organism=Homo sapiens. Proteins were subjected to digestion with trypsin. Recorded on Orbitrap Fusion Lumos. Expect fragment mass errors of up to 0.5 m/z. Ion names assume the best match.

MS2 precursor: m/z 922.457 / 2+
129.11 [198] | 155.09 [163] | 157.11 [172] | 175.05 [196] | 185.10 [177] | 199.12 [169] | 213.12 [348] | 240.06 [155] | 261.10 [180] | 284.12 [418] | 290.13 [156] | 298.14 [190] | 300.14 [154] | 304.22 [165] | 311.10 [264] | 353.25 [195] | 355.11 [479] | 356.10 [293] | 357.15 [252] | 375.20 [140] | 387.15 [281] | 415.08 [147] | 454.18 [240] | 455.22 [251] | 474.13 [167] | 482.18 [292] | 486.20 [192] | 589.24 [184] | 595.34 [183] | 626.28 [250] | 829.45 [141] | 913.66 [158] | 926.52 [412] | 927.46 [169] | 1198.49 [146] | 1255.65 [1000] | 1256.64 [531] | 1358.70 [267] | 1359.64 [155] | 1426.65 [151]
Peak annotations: 829.45 = y7; 926.52 = y8; 1255.65 = y11; 1358.70 = y12; 300.14 = b3; 415.08 = b4; 486.20 = b5; 589.24 = b6; 157.11 = y1-H2O; 185.10 = b2-H2O; 387.15 = a4; 175.05 = y1 or a2; 913.66 = precursor-H2O++; 927.46 = y8 iso1; 1256.64 = y11 iso1; 1359.64 = y12 iso1
Call: SDPDACPTMPLLAMLLR (highly likely, 90%)
Formula: C79H134N20O24S3; Intensity explained: 44%; Cleavages seen: 6 of 16; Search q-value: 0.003; Protein: Gem-associated protein 4 (GEMIN4, P57678); Protein positions: 205-221; Protein's organism: Homo sapiens; Neutral mass: 1842.899 Da